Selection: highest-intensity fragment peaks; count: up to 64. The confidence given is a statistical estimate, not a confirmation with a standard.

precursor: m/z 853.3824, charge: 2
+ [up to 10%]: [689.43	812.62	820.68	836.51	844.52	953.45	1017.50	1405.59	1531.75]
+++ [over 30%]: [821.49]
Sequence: [+229.1629]-AMQEFGTM[+15.9949]C[+57.0215]TER
Confidence in the match: very likely
Competing matches: -
Mods: a TMT 6/10/11-plex tag on the N-terminus, oxidation on M8 and carbamidomethylation on C9; Formula: C66[13C]4H113N18[15N]O24S3; Explained intensity: 6%; Bonds covered: 4 of 11; From protein: E3 ubiquitin-protein ligase listerin (LTN1, O94822); Position in protein: 83-94; Protein's organism: Homo sapiens; Precursor neutral mass: 1704.750 Da; Order not shown by the fragments: M2-E4, G6-E11
Peak identities:
| m/z | ion |
|---|---|
| 689.43 | b4 |
| 1017.50 | y8 |
| 836.51 | b5 |
| 1531.75 | b11 |
| 1405.59 | y11 |

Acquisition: Sampled organism(s): Homo sapiens. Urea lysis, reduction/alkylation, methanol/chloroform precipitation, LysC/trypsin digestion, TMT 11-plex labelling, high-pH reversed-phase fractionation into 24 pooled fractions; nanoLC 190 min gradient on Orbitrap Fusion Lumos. Recorded for this sample: run type: fraction series; strain: Jurkat; material: cells; health: T-cell acute lymphoblastic leukemia cell line; time: 4 hours; tmt channels: vehicle (DMSO) x3, ALV1 1 µM, ALV2 1 µM; fraction: 11. The sample was digested using trypsin. How were the spectra acquired? On Orbitrap Fusion Lumos, using CID. Low-resolution MS/MS; allow 0.5 m/z on fragment masses.